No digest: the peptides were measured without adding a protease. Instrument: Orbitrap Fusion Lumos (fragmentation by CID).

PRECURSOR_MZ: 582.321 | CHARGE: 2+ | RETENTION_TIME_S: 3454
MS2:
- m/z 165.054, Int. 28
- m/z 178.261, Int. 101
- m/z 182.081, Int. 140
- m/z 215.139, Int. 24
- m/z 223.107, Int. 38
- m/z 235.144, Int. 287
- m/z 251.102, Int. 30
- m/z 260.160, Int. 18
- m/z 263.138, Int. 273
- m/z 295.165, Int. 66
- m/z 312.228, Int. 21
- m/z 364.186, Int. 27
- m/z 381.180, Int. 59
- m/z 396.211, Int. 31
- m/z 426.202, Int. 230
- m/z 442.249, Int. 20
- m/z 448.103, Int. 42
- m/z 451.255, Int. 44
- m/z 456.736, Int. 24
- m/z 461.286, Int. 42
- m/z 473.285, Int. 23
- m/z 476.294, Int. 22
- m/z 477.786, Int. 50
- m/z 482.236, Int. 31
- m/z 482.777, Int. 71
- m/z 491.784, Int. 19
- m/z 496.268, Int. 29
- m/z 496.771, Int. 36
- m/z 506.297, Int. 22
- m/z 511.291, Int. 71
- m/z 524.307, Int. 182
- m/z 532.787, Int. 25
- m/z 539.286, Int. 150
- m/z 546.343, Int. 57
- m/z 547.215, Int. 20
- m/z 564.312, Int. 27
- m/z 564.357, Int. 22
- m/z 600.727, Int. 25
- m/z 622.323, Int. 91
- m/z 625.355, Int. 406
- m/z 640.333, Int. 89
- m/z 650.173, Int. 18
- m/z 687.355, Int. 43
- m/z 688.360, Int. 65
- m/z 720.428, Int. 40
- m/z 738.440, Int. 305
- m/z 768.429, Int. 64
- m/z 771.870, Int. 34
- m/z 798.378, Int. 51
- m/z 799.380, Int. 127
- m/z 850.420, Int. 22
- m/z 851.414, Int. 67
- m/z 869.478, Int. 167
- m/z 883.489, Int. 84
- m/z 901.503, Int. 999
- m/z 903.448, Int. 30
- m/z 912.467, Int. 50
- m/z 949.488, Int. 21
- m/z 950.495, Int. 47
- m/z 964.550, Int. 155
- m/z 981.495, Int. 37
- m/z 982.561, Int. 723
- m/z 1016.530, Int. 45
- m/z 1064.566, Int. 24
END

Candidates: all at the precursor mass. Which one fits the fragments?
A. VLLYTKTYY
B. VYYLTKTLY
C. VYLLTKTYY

VYYLTKTLY, labeled B. The matched b and y ions number 5 for A, 18 for B and 8 for C.

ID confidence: confident, 99%
Ion assignments: 182.081 is y1 | 215.139 is int. LT | 235.144 is a2 | 263.138 is b2 | 295.165 is y2 | 396.211 is y3 | 426.202 is b3 | 442.249 is y7-H2O²⁺ | 451.255 is y7²⁺ | 482.777 is b8-H2O²⁺ | 491.784 is b8²⁺ | 506.297 is y4-H2O | 511.291 is a4 | 524.307 is y4 | 532.787 is y8²⁺ | 539.286 is b4 | 622.323 is b5-H2O | 625.355 is y5 | 640.333 is b5 | 720.428 is y6-H2O | 738.440 is y6 | 768.429 is b6 | 869.478 is b7 | 883.489 is y7-H2O | 901.503 is y7 | 964.550 is b8-H2O | 982.561 is b8 | 1064.566 is y8